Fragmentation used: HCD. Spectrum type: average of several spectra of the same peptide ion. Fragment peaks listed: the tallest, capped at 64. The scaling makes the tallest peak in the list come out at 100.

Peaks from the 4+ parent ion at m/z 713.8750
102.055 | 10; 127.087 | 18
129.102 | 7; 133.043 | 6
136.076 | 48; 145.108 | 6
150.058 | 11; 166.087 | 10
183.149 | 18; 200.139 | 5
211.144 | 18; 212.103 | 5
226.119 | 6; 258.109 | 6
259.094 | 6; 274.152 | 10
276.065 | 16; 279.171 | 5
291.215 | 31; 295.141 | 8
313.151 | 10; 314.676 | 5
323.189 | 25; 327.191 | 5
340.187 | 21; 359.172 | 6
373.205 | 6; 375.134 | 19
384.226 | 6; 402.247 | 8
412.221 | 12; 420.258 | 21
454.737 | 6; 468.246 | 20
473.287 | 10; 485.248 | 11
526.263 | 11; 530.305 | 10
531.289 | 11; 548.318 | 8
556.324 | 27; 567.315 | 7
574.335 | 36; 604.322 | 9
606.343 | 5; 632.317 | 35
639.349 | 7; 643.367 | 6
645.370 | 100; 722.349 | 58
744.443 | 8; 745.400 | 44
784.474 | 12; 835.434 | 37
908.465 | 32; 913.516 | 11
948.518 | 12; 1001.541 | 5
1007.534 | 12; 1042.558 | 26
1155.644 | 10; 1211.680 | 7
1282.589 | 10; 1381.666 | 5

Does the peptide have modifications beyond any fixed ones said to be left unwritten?
The answer is yes: an iTRAQ 4-plex tag on the N-terminus, carbamidomethylation on C8 and an iTRAQ 4-plex tag on K21.

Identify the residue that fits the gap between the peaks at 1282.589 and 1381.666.
Subtraction gives 99.077, which matches the residue mass of valine (V) (99.068).

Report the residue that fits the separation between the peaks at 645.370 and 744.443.
gap=99.073; residue=valine (V); residue mass=99.068

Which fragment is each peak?
291.22  y1 +K[+144.1021]
420.26  y2 +E
548.32  y3 +Q
645.37  y4 +P
323.19  y4²⁺
744.44  y5 +V
1001.54  y7 +EQ
1211.68  y9 +PL
606.34  y9²⁺
274.15  b1 +[+144.1021]-E
485.25  b3 +PN
632.32  b4 +F
745.40  b5 +L
908.47  b6 +Y
1007.53  b7 +V
1282.59  b9 +C[+57.0215]D
1381.67  b10 +V
402.25  y2-H2O
530.31  y3-H2O
531.29  y3-NH3
314.68  y4-NH3²⁺
604.32  a4
183.15  internal-PL-CO
211.14  internal-PL
212.10  internal-PN
226.12  internal-PQ
258.11  internal-EQ
276.07  internal-C[+57.0215]D
340.19  internal-PLE
359.17  internal-PNF
375.13  internal-VC[+57.0215]D
468.25  internal-PLEQ
567.32  internal-PLEQV
102.06  Imm-E
133.04  Imm-C(cam)
136.08  Imm-Y
145.11  cleaved tag

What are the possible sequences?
{"[+144.1021]-EPNFLYVC[+57.0215]DVLFPLEQVPQEK[+144.1021]": "99%"}

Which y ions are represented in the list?
y1, y2, y3, y4, y5, y7 and y9.

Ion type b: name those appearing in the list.
b1, b3, b4, b5, b6, b7, b9 and b10.

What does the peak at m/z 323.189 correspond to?
The peak at m/z 323.189 comes from y4²⁺, that is, the last 4 residues (PQEK), charge 2+.